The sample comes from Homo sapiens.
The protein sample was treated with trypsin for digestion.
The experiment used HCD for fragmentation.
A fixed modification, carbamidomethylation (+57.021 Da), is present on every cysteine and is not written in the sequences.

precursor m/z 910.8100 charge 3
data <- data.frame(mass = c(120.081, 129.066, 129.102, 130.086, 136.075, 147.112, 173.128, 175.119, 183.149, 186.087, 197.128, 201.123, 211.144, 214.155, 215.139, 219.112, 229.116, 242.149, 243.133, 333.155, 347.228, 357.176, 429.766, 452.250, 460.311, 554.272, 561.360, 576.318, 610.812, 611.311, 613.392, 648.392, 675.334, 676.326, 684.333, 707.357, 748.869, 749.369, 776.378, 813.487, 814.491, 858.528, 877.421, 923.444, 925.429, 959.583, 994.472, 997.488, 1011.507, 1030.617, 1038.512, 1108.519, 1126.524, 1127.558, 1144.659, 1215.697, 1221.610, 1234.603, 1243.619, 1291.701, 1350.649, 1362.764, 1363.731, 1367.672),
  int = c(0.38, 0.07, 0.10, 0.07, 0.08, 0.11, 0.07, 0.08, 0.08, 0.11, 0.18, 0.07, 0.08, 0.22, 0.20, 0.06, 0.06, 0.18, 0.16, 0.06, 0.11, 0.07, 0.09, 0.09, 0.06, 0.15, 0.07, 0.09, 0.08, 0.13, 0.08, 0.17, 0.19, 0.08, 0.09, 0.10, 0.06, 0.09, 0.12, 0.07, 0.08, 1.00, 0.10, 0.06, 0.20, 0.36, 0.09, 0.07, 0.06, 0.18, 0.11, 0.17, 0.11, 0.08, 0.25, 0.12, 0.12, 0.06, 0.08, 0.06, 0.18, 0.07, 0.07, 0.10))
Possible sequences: {"QILDWHFANLEFANATPLSTLSLK at M+1": "90%"}
PTMs: none; Monoisotopic mass: 2728.4225 Da; Explained intensity: 81%; From protein: Lysine-specific histone demethylase 1A (KDM1A, O60341); Location: 527-550; Taxon: Homo sapiens
Peak identities: imm. F 120.08 | y1-H2O 129.10 | y1-NH3 130.09 | y1 147.11 | internal LS-CO 173.13 | internal PL-CO 183.15 | internal AN 186.09 | internal TL-H2O 197.13 | internal LS 201.12 | internal PL 211.14 | a2 214.16 | internal TL 215.14 | internal FA 219.11 | internal LD 229.12 | b2 242.15 | internal LE 243.13 | internal FAN 333.16 | y3 347.23 | internal NLE 357.18 | y8²⁺ 429.77 | b4-H2O 452.25 | y4 460.31 | b9-H2O²⁺ 554.27 | y5 561.36 | b10-H2O²⁺ 610.81 | b10-NH3²⁺ 611.31 | y6 648.39 | b11-H2O²⁺ 675.33 | b11²⁺ 684.33 | b12-H2O²⁺ 748.87 | b12-NH3²⁺ 749.37 | b6-NH3 776.38 | y8 858.53 | b15-NH3²⁺ 877.42 | b7-NH3 923.44 | y9 959.58 | b8-NH3 994.47 | b8 1011.51 | y10 1030.62 | b9-NH3 1108.52 | y11 1144.66 | y12 1215.70 | b10-NH3 1221.61 | b11-NH3 1350.65 | y13 1362.76 | b11 1367.67